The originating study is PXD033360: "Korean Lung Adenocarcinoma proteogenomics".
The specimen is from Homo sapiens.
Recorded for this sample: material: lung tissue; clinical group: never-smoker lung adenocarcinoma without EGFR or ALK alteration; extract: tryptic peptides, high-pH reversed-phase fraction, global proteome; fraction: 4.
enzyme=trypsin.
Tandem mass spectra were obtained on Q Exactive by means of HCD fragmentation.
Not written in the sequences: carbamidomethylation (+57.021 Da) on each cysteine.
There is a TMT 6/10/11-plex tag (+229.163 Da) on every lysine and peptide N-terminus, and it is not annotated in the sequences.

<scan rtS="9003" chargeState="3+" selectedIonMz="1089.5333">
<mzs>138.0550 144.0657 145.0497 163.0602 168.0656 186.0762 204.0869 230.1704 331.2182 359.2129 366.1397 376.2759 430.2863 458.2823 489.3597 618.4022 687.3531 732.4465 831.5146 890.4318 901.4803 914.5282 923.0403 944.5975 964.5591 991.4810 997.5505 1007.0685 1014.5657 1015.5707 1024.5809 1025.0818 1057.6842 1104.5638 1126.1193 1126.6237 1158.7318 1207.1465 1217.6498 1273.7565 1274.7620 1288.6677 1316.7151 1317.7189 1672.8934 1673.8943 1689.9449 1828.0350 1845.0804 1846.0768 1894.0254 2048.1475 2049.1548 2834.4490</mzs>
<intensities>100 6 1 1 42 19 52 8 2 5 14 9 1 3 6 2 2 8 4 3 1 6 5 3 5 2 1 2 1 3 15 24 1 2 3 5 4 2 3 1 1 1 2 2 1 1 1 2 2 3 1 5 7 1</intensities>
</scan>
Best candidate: EVN[Glycan:HexNAc3Hex5]DTLLVNELK with an M+2 precursor
Assignment confidence: probable, 90%
Formula: C130[13C]8H232N20[15N]2O66
Calculated monoisotopic mass: 3263.5683 Da
Backbone bonds with an ion: 11 of 11
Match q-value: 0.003
Species: Homo sapiens
Order not shown by the fragments: none
Labelled peaks: 138.0550 [HexNAc fragment], 144.0657 [HexNAc fragment], 168.0656 [HexNAc-2H2O], 186.0762 [HexNAc-H2O], 204.0869 [HexNAc], 230.1704 [intact tag], 331.2182 [a1], 359.2129 [b1], 366.1397 [HexHexNAc], 376.2759 [y1], 430.2863 [a2], 458.2823 [b2], 489.3597 [y2], 618.4022 [y3], 687.3531 [b4], 732.4465 [y4], 831.5146 [y5], 901.4803 [b6], 923.0403 [Y0^2+], 944.5975 [y6], 1014.5657 [b7], 1015.5707 [b7 M+1], 1024.5809 [Y1^2+], 1025.0818 [Y1^2+ M+1], 1057.6842 [y7], 1126.1193 [Y2^2+], 1126.6237 [Y2^2+ M+1], 1158.7318 [y8], 1207.1465 [Y3^2+], 1273.7565 [y9], 1274.7620 [y9 M+1], 1845.0804 [Y0], 1846.0768 [Y0 M+1], 2048.1475 [Y1], 2049.1548 [Y1 M+1]